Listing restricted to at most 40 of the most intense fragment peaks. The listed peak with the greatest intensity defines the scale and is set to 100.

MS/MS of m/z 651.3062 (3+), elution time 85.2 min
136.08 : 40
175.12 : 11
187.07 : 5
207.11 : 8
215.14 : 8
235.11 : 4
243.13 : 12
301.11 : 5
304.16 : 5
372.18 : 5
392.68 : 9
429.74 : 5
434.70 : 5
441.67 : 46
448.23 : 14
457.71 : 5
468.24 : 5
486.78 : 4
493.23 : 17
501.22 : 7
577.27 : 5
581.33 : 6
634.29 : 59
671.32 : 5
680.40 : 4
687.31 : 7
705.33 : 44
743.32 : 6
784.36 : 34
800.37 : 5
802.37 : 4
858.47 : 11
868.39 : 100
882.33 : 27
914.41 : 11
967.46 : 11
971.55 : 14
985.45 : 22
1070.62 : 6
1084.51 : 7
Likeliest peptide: IEEELGENAVYAGESWR (99%)
Modifications: none
Error: +0.4 ppm
Intensity explained: 65%
Backbone bonds with an ion: 13 of 16
Precursor neutral mass: 1950.897 Da
Residues the ladder does not order: I1-E2, L5-G6, S15-W16
Fragment matches:
136.08	immonium Y
175.12	y1
187.07	int. GE
207.11	int. YA-CO
215.14	a2
235.11	int. YA
243.13	b2
301.11	int. GEN
372.18	b3
434.70	y7^2+
448.23	y3
501.22	b4
577.27	y4
634.29	y5
671.32	b6
705.33	y6
800.37	b7
868.39	y7
914.41	b8
967.46	y8
985.45	b9
1084.51	b10

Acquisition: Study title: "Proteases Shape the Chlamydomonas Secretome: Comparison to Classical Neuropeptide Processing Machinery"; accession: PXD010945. Sample species: Chlamydomonas reinhardtii. Experimental condition: material: soluble secretome of mating gametes; extract: SDS-PAGE gel slice, tryptic digest. The sample was digested using trypsin. Instrument used: Orbitrap Fusion.